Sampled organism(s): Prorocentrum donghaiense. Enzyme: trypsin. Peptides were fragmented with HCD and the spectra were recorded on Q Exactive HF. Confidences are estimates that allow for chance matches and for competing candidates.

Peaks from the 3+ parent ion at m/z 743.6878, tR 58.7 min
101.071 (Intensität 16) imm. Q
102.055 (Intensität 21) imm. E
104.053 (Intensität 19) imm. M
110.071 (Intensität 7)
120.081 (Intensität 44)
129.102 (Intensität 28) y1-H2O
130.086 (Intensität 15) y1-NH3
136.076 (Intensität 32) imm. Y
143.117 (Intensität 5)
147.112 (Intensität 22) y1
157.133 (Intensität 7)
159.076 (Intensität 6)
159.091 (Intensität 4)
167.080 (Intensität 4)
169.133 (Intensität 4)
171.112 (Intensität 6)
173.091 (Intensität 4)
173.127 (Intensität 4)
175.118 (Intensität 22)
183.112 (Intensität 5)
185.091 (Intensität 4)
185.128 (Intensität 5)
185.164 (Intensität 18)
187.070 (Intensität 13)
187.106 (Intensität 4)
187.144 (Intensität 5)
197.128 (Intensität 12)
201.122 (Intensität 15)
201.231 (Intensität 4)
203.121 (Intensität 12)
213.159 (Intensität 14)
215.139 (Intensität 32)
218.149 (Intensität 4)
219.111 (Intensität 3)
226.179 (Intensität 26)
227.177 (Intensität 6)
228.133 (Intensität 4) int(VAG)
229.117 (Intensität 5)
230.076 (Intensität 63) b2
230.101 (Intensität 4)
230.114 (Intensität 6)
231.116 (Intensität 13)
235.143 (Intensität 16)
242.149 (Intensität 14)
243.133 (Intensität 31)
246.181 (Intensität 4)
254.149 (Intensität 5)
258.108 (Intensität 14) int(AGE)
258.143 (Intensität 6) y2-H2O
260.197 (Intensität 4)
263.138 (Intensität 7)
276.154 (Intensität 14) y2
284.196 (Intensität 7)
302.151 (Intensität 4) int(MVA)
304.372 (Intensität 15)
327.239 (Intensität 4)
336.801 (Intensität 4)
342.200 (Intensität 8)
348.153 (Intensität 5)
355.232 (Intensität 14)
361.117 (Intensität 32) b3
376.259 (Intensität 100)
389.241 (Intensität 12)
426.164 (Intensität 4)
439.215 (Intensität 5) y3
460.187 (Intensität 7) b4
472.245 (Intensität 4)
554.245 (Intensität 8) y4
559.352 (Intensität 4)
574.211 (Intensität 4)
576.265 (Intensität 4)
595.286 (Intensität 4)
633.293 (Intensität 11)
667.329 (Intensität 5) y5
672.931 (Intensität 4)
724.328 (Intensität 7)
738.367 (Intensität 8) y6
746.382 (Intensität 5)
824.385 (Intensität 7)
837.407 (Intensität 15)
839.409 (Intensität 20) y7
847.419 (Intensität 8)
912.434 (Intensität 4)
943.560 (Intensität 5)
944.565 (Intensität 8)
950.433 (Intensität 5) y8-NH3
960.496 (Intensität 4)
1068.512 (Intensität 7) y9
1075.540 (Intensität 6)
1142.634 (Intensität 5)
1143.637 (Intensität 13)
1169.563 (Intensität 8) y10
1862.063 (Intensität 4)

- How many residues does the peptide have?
  20 residues long.

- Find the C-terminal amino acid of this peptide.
  K (lysine).

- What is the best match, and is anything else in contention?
  DNMVMVAGEITTQTAIDYEK
How sure: very strong, 99%

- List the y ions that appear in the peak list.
  y1, y2, y3, y4, y5, y6, y7, y9 and y10.

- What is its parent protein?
  methionine adenosyltransferase (PCOR1329_LOCUS9940, A0ABN9Q9A3, Prorocentrum cordatum), residues 106 to 125; it is shared, with other genes numbering 10.